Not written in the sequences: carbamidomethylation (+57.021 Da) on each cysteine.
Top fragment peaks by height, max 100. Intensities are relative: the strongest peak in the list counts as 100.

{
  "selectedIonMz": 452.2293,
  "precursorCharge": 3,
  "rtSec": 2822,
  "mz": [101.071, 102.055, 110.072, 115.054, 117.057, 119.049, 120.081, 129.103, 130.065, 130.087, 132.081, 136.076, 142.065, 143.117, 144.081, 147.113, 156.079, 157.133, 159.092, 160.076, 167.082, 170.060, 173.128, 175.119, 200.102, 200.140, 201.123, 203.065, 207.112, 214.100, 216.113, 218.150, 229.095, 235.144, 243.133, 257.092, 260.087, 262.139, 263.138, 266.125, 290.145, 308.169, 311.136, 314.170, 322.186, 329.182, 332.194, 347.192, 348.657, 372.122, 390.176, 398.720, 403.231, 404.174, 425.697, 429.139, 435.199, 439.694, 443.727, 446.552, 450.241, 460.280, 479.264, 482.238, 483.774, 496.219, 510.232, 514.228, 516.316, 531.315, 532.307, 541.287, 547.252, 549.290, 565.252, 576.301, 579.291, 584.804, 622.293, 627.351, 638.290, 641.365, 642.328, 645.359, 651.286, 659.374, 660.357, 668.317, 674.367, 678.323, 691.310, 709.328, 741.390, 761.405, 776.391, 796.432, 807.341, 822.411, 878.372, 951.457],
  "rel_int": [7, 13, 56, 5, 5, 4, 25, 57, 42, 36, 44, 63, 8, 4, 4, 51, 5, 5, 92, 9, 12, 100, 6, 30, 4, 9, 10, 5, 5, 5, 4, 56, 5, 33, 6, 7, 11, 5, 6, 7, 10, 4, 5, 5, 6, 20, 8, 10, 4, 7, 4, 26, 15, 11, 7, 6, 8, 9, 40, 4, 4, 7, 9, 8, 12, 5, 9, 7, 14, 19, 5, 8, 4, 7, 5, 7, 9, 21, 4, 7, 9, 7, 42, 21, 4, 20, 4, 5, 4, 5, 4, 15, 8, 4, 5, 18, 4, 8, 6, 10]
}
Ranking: {"WSDGLHQAIEAK": "confident, 99%"}
Formula: C60H91N17O19
Theoretical neutral mass: 1353.6677 Da
Explained intensity: 42%
Backbone bonds with an ion: 10 of 11
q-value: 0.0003
Residues the ladder does not order: G4-L5
Interpreted peaks: y1 = 147.113, y2 = 218.150, y3 = 347.192, y4 = 460.280, y5 = 531.315, y6 = 659.374, y7 = 796.432, y7++ = 398.720, y9++ = 483.774, y10++ = 541.287, y11++ = 584.804, b6++ = 348.657, y1-H2O = 129.103, y1-NH3 = 130.087, y2-H2O = 200.140, y2-NH3 = 201.123, y3-H2O = 329.182, y6-H2O = 641.365, b7-NH3 = 807.341, b7-NH3++ = 404.174, b8-NH3++ = 439.694, prec-NH3+++ = 446.552, internal SDG = 260.087, internal AIE = 314.170, imm(Q) = 101.071, imm(E) = 102.055, imm(H) = 110.072, imm(W) = 159.092

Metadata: The sample was taken from Segatella baroniae B14. Recorded for this sample: strain: B14; material: cells; medium: M2-B. Proteolytic enzyme: trypsin. The instrument was Q Exactive HF, and the fragmentation method was HCD.